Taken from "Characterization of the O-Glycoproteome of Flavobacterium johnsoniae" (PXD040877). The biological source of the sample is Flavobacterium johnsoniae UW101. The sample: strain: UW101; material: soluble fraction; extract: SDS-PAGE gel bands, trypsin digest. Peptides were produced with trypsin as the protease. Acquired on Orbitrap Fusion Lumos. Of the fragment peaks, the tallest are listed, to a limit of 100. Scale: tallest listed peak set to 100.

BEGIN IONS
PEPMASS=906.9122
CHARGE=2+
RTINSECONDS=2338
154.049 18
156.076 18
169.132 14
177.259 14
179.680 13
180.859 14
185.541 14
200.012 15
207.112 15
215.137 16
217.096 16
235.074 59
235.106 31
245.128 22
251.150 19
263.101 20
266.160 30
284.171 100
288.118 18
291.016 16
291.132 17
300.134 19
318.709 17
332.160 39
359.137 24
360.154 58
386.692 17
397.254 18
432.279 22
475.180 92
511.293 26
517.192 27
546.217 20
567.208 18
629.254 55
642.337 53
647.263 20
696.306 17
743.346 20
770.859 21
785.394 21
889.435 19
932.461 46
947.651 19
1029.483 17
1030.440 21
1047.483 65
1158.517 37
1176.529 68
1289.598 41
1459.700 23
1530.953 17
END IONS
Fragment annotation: 284.171: y2, 397.254: y3, 511.293: y4, 642.337: y5, 785.394: y6, 932.461: y7, 1047.483: y8, 1176.529: y9, 1289.598: y10, 266.160: y2-H2O, 1029.483: y8-H2O, 1158.517: y9-H2O
Best candidate: AAFSM(+15.99)LEDFE(+14.02)MNLHK
Assignment confidence: good
Mods: oxidation on M5 and methylation on E10
Chemical formula: C80H121N19O25S2
Calculated mass: 1811.8222 Da
Error: -6.8 ppm
Matched intensity: 35%
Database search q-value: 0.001
Order not shown by the fragments: A1-M5, H14-K15